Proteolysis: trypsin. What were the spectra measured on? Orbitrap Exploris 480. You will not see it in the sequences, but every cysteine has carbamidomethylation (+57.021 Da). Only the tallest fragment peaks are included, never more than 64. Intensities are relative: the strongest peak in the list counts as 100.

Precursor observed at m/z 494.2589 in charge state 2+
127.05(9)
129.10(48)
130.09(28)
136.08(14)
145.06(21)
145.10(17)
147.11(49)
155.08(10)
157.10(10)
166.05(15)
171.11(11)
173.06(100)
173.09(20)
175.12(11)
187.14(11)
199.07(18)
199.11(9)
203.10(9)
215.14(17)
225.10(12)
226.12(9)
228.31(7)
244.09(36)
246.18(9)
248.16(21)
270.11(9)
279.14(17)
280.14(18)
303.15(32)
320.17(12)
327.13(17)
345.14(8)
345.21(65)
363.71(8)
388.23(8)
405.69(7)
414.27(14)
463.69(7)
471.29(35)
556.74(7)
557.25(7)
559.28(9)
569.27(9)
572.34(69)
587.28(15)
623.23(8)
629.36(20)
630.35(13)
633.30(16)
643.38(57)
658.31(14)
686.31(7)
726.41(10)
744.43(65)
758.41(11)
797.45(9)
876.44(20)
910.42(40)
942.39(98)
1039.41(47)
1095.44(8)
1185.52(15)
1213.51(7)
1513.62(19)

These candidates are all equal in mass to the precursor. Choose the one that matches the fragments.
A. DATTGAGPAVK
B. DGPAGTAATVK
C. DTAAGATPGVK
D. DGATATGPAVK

D fits best. A count of matched b and y ions gives 4 for A, 4 for B, 4 for C and 10 for D.

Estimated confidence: high, 99%
Matched peaks: y1-H2O = 129.10 | y1-NH3 = 130.09 | a2 = 145.06 | y1 = 147.11 | b2 = 173.06 | int(GPA) = 226.12 | b3 = 244.09 | y2 = 246.18 | b4-H2O = 327.13 | b4 = 345.14 | y8-H2O^2 = 363.71 | y4 = 414.27 | y5 = 471.29 | y6 = 572.34 | y7 = 643.38 | y8-H2O = 726.41 | y8 = 744.43 | y9-H2O = 797.45